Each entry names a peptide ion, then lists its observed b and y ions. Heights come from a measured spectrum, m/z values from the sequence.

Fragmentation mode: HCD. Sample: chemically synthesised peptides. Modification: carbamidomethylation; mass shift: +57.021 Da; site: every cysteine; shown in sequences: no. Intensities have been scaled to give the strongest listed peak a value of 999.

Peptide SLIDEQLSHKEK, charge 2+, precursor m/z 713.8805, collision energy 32
147.113 [290] [y1]
201.123 [999] [b2]
276.155 [140] [y2]
314.207 [160] [b3]
404.250 [180] [y3]
429.234 [150] [b4]
499.767 [150] [y8^2]
541.309 [170] [y4]
557.280 [110] [y9^2]
613.822 [659] [y10^2]
628.341 [509] [y5]
670.364 [420] [y11^2]
741.425 [270] [y6]
869.484 [220] [y7]
998.527 [330] [y8]
1023.511 [150] [b9]
1113.553 [839] [y9]
1226.638 [440] [y10]

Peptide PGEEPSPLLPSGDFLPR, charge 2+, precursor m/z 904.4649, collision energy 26
155.081 [50] [b2]
272.172 [90] [y2]
284.124 [100] [b3]
385.256 [20] [y3]
413.167 [629] [b4]
510.219 [40] [b5]
532.324 [150] [y4]
597.251 [190] [b6]
606.343 [50] [y11^2]
698.385 [140] [y13^2]
704.373 [20] [y6]
762.906 [50] [y14^2]
791.405 [20] [y7]
807.388 [90] [b8]
827.428 [10] [y15^2]
855.938 [10] [y16^2]
888.457 [999] [y8]
920.472 [470] [b9]
1001.541 [150] [y9]
1114.625 [20] [y10]
1211.678 [300] [y11]
1276.606 [60] [b13]
1298.710 [60] [y12]
1395.763 [480] [y13]
1524.806 [20] [y14]
1536.758 [20] [b15]

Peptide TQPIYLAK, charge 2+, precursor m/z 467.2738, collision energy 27
147.113 [20] [y1]
218.150 [10] [y2]
230.114 [400] [b2]
331.234 [30] [y3]
352.721 [110] [y6^2]
494.297 [60] [y4]
607.381 [20] [y5]
704.434 [999] [y6]

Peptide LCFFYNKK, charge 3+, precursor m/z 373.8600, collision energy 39
147.113 [939] [y1]
274.122 [818] [b2]
275.208 [999] [y2]
350.195 [30] [y5^2]
389.251 [696] [y3]
421.190 [91] [b3]
552.314 [575] [y4]
699.382 [303] [y5]
846.451 [30] [y6]

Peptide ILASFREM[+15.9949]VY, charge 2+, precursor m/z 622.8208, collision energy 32
182.081 [130] [y1]
227.175 [549] [b2]
281.150 [40] [y2]
298.213 [70] [b3]
482.750 [10] [b8^2]
688.414 [20] [b6]
713.329 [50] [y5]
817.457 [20] [b7]
860.397 [100] [y6]
947.429 [330] [y7]
964.492 [90] [b8]
1018.466 [999] [y8]
1063.560 [30] [b9]
1131.550 [180] [y9]

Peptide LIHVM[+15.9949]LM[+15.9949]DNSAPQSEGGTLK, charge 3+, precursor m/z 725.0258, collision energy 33
147.113 [80] [y1]
260.197 [30] [y2]
364.234 [130] [b3]
418.266 [20] [y4]
435.732 [20] [b7^2]
458.740 [420] [y9^2]
463.303 [80] [b4]
475.287 [110] [y5]
493.246 [30] [b8^2]
593.783 [90] [b10^2]
604.330 [70] [y6]
610.338 [140] [b5]
691.362 [290] [y7]
723.422 [110] [b6]
819.421 [130] [y8]
870.458 [100] [b7]
916.473 [999] [y9]
985.485 [70] [b8]
987.511 [100] [y10]
1074.543 [30] [y11]
1099.527 [20] [b9]
1257.597 [30] [b11]

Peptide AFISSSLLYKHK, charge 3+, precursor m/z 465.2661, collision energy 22
219.113 [220] [b2]
284.172 [20] [y2]
332.197 [20] [b3]
488.285 [50] [y8^2]
531.801 [440] [y9^2]
575.330 [20] [y4]
588.343 [999] [y10^2]
661.877 [70] [y11^2]
688.414 [10] [y5]